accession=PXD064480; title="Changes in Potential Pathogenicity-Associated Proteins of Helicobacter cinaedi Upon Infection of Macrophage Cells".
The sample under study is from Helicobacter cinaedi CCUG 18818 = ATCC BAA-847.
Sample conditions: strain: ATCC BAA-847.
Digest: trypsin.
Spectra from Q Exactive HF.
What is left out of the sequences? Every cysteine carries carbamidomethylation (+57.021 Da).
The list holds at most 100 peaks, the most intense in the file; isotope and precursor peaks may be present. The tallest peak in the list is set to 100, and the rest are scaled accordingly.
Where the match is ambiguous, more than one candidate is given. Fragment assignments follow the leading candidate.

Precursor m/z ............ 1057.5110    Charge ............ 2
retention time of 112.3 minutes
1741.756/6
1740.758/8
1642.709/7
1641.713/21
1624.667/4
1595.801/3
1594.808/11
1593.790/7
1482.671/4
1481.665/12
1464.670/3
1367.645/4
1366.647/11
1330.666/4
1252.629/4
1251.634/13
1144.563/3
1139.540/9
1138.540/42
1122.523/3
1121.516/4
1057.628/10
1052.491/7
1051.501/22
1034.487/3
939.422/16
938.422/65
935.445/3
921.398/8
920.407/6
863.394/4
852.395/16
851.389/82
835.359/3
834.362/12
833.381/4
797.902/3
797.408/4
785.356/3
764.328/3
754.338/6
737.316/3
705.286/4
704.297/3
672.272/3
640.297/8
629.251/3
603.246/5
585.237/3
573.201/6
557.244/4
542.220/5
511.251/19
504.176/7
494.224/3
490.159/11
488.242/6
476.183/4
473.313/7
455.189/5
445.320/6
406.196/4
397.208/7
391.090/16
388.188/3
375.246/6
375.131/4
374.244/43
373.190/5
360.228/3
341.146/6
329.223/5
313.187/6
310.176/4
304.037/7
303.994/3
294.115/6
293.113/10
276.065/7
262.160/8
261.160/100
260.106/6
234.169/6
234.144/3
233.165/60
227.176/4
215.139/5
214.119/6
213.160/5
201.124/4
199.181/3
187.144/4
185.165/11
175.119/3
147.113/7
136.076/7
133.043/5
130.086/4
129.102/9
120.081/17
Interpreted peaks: 120.08 [immonium F] | 129.10 [y_1-18] | 130.09 [y_1-17] | 133.04 [immonium C(cam)] | 136.08 [immonium Y] | 147.11 [y_1] | 185.17 [int(IV-28)] | 199.18 [int(II-28)] | 201.12 [int(LS)] | 213.16 [int(IV)] | 227.18 [int(II)] | 233.17 [a_2] | 234.17 [a_2 13C] | 260.11 [int(VC)] | 261.16 [b_2] | 262.16 [b_2 13C] | 276.07 [int(CD)] | 310.18 [y_2] | 341.15 [int(PNE)] | 373.19 [int(IVC)] | 374.24 [b_3] | 375.13 [int(VCD)] | 375.25 [b_3 13C] | 391.09 [int(CDD)] | 397.21 [y_3] | 445.32 [a_4] | 455.19 [int(PNEN)] | 473.31 [b_4] | 490.16 [int(VCDD)] | 494.22 [y_4-17] | 504.18 [int(CDDL)] | 511.25 [y_4] | 542.22 [int(PNENS)] | 640.30 [y_5] | 705.29 [int(PNENSY)] | 737.32 [y_6-17] | 754.34 [y_6] | 833.38 [y_7-18] | 834.36 [y_7-17] | 835.36 [y_7-17 13C] | 851.39 [y_7] | 852.40 [y_7 13C] | 863.39 [b_7] | 920.41 [y_8-18] | 921.40 [y_8-17] | 938.42 [y_8] | 939.42 [y_8 13C] | 1034.49 [y_9-17] | 1051.50 [y_9] | 1121.52 [y_10-17] | 1122.52 [y_10-17 13C] | 1138.54 [y_10] | 1139.54 [y_10 13C] | 1251.63 [y_11] | 1252.63 [y_11 13C] | 1366.65 [y_12] | 1367.65 [y_12 13C] | 1481.67 [y_13] | 1482.67 [y_13 13C] | 1624.67 [y_14-17] | 1641.71 [y_14] | 1642.71 [y_14 13C] | 1740.76 [y_15] | 1741.76 [y_15 13C]
Putative IDs:
1) FIIVCDDLSLSPNENSYK - firm
Modifications: only the fixed ones
Elemental formula: C93H144N22O32S
Bonds covered: 16 of 17
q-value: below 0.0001
Observed mass: 2113.007 Da
Order taken from the database: F1-I2